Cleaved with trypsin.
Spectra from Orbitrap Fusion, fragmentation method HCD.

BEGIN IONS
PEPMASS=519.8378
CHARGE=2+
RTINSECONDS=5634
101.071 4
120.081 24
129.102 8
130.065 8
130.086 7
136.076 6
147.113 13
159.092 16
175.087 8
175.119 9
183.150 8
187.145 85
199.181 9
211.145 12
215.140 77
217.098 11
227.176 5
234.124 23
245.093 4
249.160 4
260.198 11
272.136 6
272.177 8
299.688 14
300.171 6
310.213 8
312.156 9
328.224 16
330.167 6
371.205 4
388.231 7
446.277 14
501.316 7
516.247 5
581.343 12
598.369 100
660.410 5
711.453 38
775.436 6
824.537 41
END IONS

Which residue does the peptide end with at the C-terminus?
Arginine, written R.

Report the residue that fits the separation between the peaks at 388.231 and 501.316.
A gap of 113.085 fits leucine or isoleucine (L/I), residue mass 113.084.

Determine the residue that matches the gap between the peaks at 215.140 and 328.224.
The distance between the peaks is 113.084, which fits the residue mass of leucine or isoleucine (L/I), 113.084.

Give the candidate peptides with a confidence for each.
TLILPLVNR (prob. 0.99)

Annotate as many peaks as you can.
175.119 is y1, 183.150 is LP-28 internal, 187.145 is a2, 199.181 is LI-28 internal, 211.145 is LP internal, 215.140 is b2, 227.176 is LI internal, 272.136 is y2-17, 299.688 is y5^2+, 310.213 is b3-18, 328.224 is b3, 371.205 is y3-17, 388.231 is y3, 501.316 is y4, 581.343 is y5-17, 598.369 is y5, 711.453 is y6, 824.537 is y7